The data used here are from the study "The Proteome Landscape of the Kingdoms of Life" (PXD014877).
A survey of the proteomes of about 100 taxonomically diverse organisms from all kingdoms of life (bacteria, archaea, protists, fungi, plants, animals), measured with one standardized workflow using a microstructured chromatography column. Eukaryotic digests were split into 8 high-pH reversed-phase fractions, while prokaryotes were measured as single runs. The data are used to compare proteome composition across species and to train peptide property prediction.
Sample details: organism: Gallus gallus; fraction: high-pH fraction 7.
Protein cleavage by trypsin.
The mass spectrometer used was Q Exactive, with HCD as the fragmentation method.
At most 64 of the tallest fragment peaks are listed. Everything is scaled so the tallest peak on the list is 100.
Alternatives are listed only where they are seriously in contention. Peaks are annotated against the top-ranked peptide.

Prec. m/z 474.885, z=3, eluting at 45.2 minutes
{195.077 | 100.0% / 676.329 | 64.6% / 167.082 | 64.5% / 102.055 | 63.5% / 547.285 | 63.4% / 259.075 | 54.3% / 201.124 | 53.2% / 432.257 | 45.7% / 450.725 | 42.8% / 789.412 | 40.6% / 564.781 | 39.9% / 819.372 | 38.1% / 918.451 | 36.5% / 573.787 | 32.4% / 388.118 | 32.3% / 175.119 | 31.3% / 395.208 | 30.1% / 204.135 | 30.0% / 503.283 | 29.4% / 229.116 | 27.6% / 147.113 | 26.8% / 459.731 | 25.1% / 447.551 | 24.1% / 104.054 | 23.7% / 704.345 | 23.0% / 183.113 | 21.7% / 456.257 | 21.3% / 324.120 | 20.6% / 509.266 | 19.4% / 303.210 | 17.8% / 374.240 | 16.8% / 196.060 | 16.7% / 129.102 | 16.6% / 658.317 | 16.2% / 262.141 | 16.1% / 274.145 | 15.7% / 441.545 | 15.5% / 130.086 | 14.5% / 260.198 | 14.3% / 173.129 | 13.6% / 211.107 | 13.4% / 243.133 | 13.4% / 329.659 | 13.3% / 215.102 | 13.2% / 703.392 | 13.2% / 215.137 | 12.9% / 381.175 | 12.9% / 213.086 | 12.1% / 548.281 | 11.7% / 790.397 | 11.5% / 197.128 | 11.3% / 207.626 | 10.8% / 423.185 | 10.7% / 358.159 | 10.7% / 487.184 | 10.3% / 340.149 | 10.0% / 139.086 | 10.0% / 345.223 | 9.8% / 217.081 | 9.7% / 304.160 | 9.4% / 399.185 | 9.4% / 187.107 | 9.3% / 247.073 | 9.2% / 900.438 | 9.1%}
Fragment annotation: 147.113 -> y1 | 303.210 -> y2 | 432.257 -> y3 | 547.285 -> y4 | 274.145 -> y4 2+ | 676.329 -> y5 | 789.412 -> y6 | 395.208 -> y6 2+ | 918.451 -> y7 | 459.731 -> y7 2+ | 509.266 -> y8 2+ | 573.787 -> y9 2+ | 129.102 -> y1-H2O | 130.086 -> y1-NH3 | 207.626 -> y3-H2O 2+ | 658.317 -> y5-H2O | 329.659 -> y5-H2O 2+ | 900.438 -> y7-H2O | 450.725 -> y7-H2O 2+ | 564.781 -> y9-H2O 2+ | 213.086 -> b2-CH4SO | 259.075 -> b2-H2O | 388.118 -> b3-H2O | 487.184 -> b4-H2O | 102.055 -> a1 | 201.124 -> EV-CO internal | 211.107 -> EV-H2O internal | 215.137 -> EL-CO internal | 229.116 -> EV internal | 243.133 -> EL internal | 340.149 -> EVE-H2O internal | 358.159 -> EVE internal | 104.054 -> imm M
Top hit: EM[+15.9949]EVELEDERK (0.99)
PTMs: oxidation on M2
Formula: C57H95N15O25S
Share of listed intensity explained: 59%
Bond coverage: 9 of 10
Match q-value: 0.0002
Protein match: Myosin-9 (MYH9, P14105)
Position in protein: 1593-1603